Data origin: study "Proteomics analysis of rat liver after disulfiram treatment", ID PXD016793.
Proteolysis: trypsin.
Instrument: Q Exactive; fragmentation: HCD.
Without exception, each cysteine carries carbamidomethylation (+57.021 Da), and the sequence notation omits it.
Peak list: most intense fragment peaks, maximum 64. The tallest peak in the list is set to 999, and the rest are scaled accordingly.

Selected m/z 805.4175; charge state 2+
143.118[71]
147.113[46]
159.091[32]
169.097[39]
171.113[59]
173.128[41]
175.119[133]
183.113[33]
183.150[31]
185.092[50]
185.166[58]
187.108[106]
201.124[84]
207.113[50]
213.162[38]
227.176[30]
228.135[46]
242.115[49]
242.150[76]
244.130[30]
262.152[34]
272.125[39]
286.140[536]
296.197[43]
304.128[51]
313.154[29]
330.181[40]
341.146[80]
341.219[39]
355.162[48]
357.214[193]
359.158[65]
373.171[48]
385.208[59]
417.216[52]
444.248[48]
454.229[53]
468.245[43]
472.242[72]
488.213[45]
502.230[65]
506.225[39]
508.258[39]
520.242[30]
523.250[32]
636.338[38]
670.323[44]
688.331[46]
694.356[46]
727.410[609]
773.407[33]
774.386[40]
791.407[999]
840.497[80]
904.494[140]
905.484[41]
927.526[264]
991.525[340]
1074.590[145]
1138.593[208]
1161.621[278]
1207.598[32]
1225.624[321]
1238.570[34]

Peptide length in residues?
Peptide length = 15 residues.

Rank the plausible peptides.
IGDVSFSIPSVM(ox)VSR
Conf.: 99%

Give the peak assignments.
791.407 y7, 727.410 y7-64, 286.140 b3, 991.525 y9, 1225.624 y11, 1161.621 y11-64, 927.526 y9-64, 1138.593 y10, 357.214 a4, 1074.590 y10-64, 904.494 y8, 175.119 y1, 187.108 internal VS, 201.124 internal SI, 840.497 y8-64, 472.242 b5, 143.118 a2, 359.158 internal GDVS, 385.208 b4, 171.113 b2, 454.229 b5-18, 185.092 internal PS, 444.248 a5, 688.331 b7-18, 694.356 y6, 173.128 internal SI-28, 774.386 y7-17, 272.125 internal GDV, 508.258 y4, 169.097 internal VS-18, 262.152 y2, 183.113 internal SI-18

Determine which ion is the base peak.
m/z 791.407: y7, the last 7 residues (PSVMVSR), charge 1+.

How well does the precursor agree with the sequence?
The error is +1.4 ppm, given a calculated m/z of 805.4163.